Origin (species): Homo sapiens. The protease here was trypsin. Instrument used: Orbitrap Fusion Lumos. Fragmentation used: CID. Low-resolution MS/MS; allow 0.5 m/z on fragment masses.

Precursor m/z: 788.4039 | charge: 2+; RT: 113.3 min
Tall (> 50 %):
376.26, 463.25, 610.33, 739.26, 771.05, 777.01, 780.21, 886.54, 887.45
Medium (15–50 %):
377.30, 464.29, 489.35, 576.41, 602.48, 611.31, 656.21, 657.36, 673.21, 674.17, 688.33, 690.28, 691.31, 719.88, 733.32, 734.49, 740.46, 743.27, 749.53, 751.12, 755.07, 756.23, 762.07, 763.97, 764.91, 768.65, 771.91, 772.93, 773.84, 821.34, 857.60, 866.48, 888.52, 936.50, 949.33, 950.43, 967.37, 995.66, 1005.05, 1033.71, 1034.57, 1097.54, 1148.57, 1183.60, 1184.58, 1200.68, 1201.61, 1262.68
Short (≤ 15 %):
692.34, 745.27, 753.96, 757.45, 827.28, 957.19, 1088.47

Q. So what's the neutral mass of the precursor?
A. First m/z − 1.00728, then × 2: 1574.793 Da.

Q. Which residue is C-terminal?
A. Lysine, i.e. K.

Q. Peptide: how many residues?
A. Length: 11 residues.

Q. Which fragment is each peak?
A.
376.26: y1+ +K[TMT6plex]
463.25: y2+ +S
610.33: y3+ +F
739.26: y4+ +E
886.54: y5+ +F
688.33: y9++
690.28: b6+
673.21: b6-NH3+
949.33: b8-NH3+
377.30: y1+ iso1
464.29: y2+ iso1
674.17: b6-NH3+ iso1

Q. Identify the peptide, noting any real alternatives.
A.
1. SNINNFFEFSK[TMT6plex], 99%

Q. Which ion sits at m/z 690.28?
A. m/z 690.28 is identified as b6+, representing the first 6 residues (SNINNF), charge 1+.